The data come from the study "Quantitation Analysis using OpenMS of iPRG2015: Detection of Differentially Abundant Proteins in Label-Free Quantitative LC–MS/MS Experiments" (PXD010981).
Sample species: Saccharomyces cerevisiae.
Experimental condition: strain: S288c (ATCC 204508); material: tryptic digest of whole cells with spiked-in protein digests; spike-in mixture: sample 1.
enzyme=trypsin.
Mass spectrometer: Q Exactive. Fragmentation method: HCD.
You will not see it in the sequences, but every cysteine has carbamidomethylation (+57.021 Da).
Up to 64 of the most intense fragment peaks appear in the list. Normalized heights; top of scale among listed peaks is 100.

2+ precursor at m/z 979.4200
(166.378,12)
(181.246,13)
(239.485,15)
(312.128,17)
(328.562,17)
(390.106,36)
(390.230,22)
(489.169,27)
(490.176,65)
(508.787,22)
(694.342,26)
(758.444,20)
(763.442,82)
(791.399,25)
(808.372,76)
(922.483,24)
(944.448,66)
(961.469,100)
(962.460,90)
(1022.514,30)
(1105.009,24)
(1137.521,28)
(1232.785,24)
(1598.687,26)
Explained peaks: 694.342 = y7 | 808.372 = y8 | 1022.514 = y10 | 1137.521 = y11 | 1598.687 = y16
First choice: ASGGSGGSEMDTLNATSNSSK - 90%
Modifications: none; Theoretical neutral mass: 1956.8331 Da; Error: -3.9 ppm; Intensity explained: 21%; Backbone bonds with an ion: 5 of 20; Order taken from the database: A1-S5, G6-M10, T12-L13, A15-K21